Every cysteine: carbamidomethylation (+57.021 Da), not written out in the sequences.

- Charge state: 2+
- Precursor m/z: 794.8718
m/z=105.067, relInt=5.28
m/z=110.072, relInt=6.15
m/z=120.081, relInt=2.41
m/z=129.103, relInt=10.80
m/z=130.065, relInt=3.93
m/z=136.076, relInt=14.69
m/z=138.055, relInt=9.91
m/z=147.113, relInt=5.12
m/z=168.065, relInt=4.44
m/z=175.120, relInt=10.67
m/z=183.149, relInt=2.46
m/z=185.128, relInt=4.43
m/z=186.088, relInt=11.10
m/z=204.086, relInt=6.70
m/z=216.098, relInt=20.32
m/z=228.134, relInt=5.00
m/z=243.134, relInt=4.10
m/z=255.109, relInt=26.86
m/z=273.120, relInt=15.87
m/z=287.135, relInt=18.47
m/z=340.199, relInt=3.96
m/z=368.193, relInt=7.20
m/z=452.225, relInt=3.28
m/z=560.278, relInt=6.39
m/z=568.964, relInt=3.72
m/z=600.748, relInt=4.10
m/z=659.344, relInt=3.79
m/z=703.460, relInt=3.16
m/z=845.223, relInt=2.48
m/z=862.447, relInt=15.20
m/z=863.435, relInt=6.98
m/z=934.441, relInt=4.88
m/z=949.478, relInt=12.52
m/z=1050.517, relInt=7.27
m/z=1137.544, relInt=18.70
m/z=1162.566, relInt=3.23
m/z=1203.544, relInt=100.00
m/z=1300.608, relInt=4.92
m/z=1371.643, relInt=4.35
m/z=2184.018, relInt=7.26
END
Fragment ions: 175.120 y1 +R, 934.441 y8, 1203.544 y11 +PGD, 186.088 b2 +GQ, 273.120 b3 +S, 255.109 b3-H2O, 368.193 b4-H2O, 216.098 internal-QS
Best candidate: GQSIPGDGNETLMNR - 90%
Theoretical neutral mass: 1587.7311 Da
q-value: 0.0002
Protein match: Uncharacterized protein (Tb06.30P15.340, Q586I0)
Position in protein: 537-551
Organism: Trypanosoma brucei
Residues whose order the peaks leave open: G1-Q2, P5-D7, G8-N14

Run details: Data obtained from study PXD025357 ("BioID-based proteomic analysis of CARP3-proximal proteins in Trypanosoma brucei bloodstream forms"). The sample was sourced from Trypanosoma brucei. BioID streptavidin enrichment; short SDS-PAGE single band, reduction, alkylation, in-gel trypsin digest; nanoLC C18 108 min gradient on Q Exactive, positive mode, top-12 data-dependent HCD. Digestion: trypsin. Acquisition instrument: Q Exactive. The software merged each recognised isotope cluster into one peak at charge 1.